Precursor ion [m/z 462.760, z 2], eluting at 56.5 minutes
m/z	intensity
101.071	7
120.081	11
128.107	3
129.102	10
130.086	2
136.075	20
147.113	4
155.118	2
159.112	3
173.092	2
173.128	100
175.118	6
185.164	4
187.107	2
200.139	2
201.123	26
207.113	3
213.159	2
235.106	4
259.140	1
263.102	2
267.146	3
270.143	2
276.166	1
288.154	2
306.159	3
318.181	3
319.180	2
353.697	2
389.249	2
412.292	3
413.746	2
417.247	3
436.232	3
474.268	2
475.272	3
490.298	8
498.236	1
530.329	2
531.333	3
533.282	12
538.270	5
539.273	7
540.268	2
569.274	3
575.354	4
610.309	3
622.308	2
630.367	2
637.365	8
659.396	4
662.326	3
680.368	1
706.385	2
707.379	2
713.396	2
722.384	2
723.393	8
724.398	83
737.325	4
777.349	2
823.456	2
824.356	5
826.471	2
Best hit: TVSFTITR
Chance of being right: 99%
Competing matches: none in contention
Mods: none
Molecular formula: C41H69N11O13
Calculated mass: 923.5076 Da
Backbone bonds with an ion: 6 of 7
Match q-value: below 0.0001
Precursor neutral mass: 923.505 Da
Fragment matches: 120.081: immonium F, 159.112: int. VS-CO, 173.128: a(2), 175.118: y(1), 187.107: int. VS, 201.123: b(2), 207.113: int. SF-CO, 235.106: int. SF, 259.140: y(2)-NH3, 270.143: b(3)-H2O, 276.166: y(2), 288.154: b(3), 353.697: y(6)-H2O(2+), 389.249: y(3), 490.298: y(4), 637.365: y(5), 706.385: y(6)-H2O, 724.398: y(6)

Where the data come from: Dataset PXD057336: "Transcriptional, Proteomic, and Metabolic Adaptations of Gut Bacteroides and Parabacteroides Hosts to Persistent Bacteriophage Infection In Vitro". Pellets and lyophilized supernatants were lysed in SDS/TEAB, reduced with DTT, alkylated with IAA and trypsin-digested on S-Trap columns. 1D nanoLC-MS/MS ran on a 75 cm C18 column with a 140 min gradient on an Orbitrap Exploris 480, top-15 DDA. The protease used was trypsin. Run on Orbitrap Exploris 480, fragmented with HCD.